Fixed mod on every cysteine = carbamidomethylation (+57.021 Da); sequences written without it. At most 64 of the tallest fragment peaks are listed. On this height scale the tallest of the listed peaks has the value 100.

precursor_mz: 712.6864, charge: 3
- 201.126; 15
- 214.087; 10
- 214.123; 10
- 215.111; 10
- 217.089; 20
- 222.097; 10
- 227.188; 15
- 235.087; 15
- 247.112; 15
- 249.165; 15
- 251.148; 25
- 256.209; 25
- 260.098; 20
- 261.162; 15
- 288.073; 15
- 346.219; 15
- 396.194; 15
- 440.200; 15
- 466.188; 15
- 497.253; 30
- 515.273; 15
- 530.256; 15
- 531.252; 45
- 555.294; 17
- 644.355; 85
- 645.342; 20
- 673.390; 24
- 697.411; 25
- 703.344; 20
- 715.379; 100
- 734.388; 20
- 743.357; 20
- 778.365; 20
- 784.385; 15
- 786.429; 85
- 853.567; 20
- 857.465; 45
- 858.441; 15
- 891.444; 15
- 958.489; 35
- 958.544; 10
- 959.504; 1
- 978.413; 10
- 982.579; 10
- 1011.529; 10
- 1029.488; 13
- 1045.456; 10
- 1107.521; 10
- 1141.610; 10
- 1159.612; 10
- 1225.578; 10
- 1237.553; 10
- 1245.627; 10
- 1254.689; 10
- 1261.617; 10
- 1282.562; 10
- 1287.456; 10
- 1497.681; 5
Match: GVCGYALGLTDATAAALNNQR
Probability: 90%
Mods: only the fixed ones | Cleavages seen: 7 of 20 | Residues the ladder does not order: G1-G8, T10-D11, A12-T13, L17-R21
Interpreted peaks: 644.355 is y5, 715.379 is y6, 786.429 is y7, 857.465 is y8, 515.273 is y10^2+, 1245.627 is y12, 778.365 is b8, 891.444 is b9, 1107.521 is b11, 1011.529 is y10-H2O, 1261.617 is b13-H2O

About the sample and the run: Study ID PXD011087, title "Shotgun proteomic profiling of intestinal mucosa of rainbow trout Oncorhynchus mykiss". Sampled organism(s): Oncorhynchus mykiss. Experimental condition: material: posterior intestinal mucosa; treatment: Yersinia ruckeri biotype 1 (CSF007-82) bath exposure; time: 3 days post exposure; extract: FASP tryptic digest. The digest was prepared with trypsin. Instrument for these spectra: TripleTOF 5600.